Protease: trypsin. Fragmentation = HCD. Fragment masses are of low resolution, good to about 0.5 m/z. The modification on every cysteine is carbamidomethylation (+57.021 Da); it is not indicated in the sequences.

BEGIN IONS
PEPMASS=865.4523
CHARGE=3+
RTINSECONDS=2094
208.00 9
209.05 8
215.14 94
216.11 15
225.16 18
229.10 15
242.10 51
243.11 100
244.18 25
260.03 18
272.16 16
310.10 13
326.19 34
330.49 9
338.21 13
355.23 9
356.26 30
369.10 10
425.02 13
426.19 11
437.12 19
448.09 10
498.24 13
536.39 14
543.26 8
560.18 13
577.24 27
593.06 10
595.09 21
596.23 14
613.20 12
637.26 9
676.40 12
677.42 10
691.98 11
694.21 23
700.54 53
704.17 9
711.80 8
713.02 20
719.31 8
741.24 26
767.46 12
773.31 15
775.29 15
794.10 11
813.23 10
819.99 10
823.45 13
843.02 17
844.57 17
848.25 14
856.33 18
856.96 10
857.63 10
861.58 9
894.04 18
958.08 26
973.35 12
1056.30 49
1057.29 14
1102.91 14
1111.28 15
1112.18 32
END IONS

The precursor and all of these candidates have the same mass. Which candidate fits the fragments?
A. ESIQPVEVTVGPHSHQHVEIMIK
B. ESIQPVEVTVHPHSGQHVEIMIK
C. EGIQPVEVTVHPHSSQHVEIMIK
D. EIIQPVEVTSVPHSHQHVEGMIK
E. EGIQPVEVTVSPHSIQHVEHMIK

D
Count of matched b and y ions: 4 for A, 4 for B, 4 for C, 12 for D and 2 for E.

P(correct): 0.99
Peak labels: 243.11 [b(2)]; 215.14 [a(2)]; 700.54 [y(12)^2+]; 242.10 [y(2)-18]; 1056.30 [y(19)^2+]; 356.26 [b(3)]; 577.24 [y(5)]; 958.08 [y(17)^2+]; 260.03 [y(2)]; 1102.91 [b(20)^2+]; 338.21 [b(3)-18]; 676.40 [y(6)]; 448.09 [y(4)]; 813.23 [y(7)]